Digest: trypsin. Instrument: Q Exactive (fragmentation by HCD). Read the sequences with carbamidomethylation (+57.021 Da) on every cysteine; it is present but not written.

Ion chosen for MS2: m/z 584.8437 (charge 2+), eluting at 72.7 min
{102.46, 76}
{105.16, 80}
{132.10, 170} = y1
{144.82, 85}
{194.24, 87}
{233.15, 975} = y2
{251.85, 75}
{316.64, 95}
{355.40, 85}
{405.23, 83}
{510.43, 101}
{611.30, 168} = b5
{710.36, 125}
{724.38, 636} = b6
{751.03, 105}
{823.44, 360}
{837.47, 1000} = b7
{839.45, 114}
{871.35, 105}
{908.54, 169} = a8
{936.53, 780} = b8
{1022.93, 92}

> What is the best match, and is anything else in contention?
* LLSHCLLVTL, 99%

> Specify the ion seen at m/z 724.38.
m/z: 724.38 | Ion: b6 | Description: the first 6 residues (LLSHCL), charge 1+

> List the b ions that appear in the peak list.
b5, b6, b7 and b8.